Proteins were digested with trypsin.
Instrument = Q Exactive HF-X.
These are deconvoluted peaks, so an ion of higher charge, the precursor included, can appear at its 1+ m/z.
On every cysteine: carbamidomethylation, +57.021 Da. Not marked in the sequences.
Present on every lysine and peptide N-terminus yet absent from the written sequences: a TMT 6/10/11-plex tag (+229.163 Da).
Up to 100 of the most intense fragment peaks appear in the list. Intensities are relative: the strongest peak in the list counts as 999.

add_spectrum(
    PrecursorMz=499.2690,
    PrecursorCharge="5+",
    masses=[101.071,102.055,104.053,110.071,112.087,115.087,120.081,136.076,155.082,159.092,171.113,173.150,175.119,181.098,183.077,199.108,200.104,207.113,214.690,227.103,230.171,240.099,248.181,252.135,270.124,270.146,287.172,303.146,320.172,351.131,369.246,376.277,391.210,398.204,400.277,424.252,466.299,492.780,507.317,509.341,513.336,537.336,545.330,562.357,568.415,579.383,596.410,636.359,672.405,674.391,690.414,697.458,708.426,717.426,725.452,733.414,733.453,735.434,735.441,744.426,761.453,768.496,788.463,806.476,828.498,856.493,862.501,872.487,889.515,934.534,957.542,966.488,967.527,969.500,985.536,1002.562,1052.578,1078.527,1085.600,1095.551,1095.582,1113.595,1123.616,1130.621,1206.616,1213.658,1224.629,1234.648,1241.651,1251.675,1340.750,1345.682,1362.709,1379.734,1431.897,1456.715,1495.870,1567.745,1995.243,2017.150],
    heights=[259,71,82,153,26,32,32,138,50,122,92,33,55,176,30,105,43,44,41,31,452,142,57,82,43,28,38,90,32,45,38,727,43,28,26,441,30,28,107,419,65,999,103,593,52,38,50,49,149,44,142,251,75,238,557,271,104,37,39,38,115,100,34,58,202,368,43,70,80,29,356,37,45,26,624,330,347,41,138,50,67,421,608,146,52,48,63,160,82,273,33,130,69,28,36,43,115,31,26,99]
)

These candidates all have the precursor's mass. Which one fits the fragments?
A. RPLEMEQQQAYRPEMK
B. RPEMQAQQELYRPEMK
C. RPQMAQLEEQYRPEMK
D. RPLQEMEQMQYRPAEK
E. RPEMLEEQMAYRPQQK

Choose A, RPLEMEQQQAYRPEMK. Per candidate, the matched b and y ions number 15 for A, 6 for B, 6 for C, 7 for D and 3 for E.

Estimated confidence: confident
Fragment ions: imm Q 101.071, imm E 102.055, imm M 104.053, imm R-NH3 112.087, imm Y 136.076, intact tag 230.171, y1 376.277, AYR internal 391.210, b2-NH3 466.299, y2 507.317, a3 568.415, b3-NH3 579.383, b3 596.410, y3 636.359, a4 697.458, b4-NH3 708.426, b4 725.452, y4 733.414, a5 828.498, b5 856.493, y5-NH3 872.487, y5 889.515, a6 957.542, b6-H2O 967.527, b6 985.536, y6 1052.578, a7 1085.600, b7-H2O 1095.582, b7 1113.595, y7 1123.616, a8 1213.658, b8-NH3 1224.629, y8-NH3 1234.648, b8 1241.651, y8 1251.675, y9-NH3 1362.709, y9 1379.734